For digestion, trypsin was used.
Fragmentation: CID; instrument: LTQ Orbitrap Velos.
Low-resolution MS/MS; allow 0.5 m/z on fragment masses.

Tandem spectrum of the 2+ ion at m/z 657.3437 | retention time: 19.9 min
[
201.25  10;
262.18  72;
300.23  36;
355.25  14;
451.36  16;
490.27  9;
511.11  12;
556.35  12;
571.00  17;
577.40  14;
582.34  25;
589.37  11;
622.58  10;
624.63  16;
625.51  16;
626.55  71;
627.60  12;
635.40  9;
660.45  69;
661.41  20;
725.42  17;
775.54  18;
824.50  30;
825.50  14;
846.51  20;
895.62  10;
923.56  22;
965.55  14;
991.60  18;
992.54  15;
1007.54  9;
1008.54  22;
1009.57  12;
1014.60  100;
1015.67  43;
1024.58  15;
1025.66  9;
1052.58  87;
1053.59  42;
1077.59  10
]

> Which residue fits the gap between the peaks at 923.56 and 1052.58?
Observed 129.02, residue mass 129.04, matched to glutamate (E).

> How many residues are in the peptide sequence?
12 residues in total.

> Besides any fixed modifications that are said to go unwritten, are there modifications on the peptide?
Yes. To be listed: acetylation on the N-terminus.

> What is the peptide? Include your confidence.
[Acetyl]-TRPAADAVVESR (confidence 99%)

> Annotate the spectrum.
1014.60: y10, 1052.58: b10, 262.18: y2, 660.45: y6, 1015.67: y10 M+1, 1053.59: b10 M+1, 300.23: b2, 824.50: b8, 923.56: b9, 661.41: y6 M+1, 846.51: y8, 775.54: y7, 725.42: b7, 451.36: b4-NH3, 1024.58: a10, 825.50: b8 M+1, 589.37: y5, 490.27: y4

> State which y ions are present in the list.
y2, y4, y5, y6, y7, y8 and y10.